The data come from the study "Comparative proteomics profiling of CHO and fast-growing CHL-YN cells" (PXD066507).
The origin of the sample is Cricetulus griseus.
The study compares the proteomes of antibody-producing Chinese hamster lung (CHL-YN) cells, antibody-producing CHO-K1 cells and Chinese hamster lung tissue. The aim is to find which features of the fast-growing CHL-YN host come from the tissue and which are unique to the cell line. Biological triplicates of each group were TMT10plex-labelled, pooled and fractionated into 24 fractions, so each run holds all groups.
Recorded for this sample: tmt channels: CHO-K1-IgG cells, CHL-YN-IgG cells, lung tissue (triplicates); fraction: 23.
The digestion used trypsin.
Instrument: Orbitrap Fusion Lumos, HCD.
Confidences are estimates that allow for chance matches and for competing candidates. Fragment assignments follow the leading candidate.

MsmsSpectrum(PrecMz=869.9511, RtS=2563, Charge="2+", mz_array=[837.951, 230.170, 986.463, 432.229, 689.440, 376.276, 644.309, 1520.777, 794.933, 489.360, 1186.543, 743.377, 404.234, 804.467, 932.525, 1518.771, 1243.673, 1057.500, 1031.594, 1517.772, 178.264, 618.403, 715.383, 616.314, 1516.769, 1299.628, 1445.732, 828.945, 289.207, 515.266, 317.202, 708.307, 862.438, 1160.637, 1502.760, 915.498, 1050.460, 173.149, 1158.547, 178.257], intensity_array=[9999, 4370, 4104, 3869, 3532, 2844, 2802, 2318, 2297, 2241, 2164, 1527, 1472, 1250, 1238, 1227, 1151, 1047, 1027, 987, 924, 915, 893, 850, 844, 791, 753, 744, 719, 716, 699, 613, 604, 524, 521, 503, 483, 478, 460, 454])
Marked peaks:
376.276 y1
489.360 y2
618.403 y3
689.440 y4
804.467 y5
932.525 y6
1031.594 y7
1160.637 y8
317.202 b1
432.229 b2
708.307 b4
1050.460 b7
915.498 y6-NH3
1243.673 y9-CH4SO
515.266 b3-CH4SO
644.309 b4-CH4SO
743.377 b5-CH4SO
986.463 b7-CH4SO
1057.500 b8-CH4SO
1186.543 b9-CH4SO
1299.628 b10-CH4SO
289.207 a1
404.234 a2
837.951 precursor-CH4SO(2+)
230.170 cleaved tag
Proposed sequence: [+229.1629]-SDM[+15.9949]EVQDAELK[+229.1629] (prob. 0.99)
Molecular formula: C67[13C]8H125N15[15N]2O27S | Calculated monoisotopic mass: 1737.8861 Da | Mass error: +0.9 ppm | Backbone bonds with an ion: 10 of 10 | Source protein: Proliferation-associated protein 2G4 (Pa2g4, G3HRK0) | Location: 345-355 | Taxon: Cricetulus griseus | Precursor neutral mass: 1737.888 Da